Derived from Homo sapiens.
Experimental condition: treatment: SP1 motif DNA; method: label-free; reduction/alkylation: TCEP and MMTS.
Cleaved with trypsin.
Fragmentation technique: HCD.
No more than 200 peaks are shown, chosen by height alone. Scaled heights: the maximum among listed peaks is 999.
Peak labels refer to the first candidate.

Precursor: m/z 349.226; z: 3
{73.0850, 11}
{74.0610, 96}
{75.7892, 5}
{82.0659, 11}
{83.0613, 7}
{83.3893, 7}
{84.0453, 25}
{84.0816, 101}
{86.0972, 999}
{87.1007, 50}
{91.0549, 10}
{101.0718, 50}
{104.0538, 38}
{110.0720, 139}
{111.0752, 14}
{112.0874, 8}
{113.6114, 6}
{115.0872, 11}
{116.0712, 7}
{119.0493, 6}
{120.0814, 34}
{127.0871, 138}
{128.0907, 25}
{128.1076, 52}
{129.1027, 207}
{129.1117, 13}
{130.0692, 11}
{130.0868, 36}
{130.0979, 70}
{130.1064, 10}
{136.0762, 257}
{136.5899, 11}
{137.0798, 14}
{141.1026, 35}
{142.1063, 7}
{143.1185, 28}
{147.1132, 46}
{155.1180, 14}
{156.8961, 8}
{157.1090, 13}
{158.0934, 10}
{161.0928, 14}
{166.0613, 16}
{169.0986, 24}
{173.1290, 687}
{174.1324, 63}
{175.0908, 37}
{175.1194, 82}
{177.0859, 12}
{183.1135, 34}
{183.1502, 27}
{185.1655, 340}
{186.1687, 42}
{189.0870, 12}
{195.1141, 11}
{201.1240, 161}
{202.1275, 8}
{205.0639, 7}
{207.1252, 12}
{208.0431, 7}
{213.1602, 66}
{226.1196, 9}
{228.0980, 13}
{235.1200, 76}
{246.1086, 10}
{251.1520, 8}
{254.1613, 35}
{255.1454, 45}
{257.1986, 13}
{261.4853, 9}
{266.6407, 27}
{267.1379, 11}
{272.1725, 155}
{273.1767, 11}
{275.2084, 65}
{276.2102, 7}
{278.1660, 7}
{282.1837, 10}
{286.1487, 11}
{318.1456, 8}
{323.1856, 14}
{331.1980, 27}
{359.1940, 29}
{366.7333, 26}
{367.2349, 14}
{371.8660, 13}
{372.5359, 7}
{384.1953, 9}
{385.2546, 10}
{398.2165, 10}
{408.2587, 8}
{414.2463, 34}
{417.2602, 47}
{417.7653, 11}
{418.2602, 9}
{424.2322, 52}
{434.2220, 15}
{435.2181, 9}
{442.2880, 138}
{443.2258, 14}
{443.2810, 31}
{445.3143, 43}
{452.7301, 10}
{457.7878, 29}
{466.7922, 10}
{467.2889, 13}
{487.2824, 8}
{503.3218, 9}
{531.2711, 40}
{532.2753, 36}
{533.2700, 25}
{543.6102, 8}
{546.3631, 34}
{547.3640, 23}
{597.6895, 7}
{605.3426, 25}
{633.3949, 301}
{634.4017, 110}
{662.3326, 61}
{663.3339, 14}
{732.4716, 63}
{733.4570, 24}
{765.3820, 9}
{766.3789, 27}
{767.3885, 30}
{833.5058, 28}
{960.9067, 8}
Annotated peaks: 147.1132 [y(1)] | 74.0610 [y(1)^2] | 275.2084 [y(2)] | 445.3143 [y(4)] | 546.3631 [y(5)] | 633.3949 [y(6)] | 732.4716 [y(7)] | 366.7333 [y(7)^2] | 833.5058 [y(8)] | 417.2602 [y(8)^2] | 466.7922 [y(9)^2] | 213.1602 [b(2)] | 129.1027 [y(1)-18] | 130.0868 [y(1)-17] | 257.1986 [y(2)-18] | 408.2587 [y(8)-18^2] | 457.7878 [y(9)-18^2] | 185.1655 [a(2)] | 228.0980 [internal STG-18] | 246.1086 [internal STG] | 359.1940 [internal STGI] | 84.0816 [K-17 immonium] | 86.0972 [L/I immonium] | 87.1007 [L/I immonium iso1] | 186.1687 [a(2) iso1] | 276.2102 [y(2) iso1] | 367.2349 [y(7)^2 iso1] | 417.7653 [y(8)^2 iso1] | 547.3640 [y(5) iso1] | 634.4017 [y(6) iso1]
Hits:
* IVTVSTGIKK (0.99)
Mods: none; Formula: C47H88N12O14; Monoisotopic mass: 1044.6543 Da; Share of listed intensity explained: 45%; Source protein: Shugoshin 2 (SGO2, Q562F6); Residues: 375-384; Organism: Homo sapiens; Residues the ladder does not order: G7-I8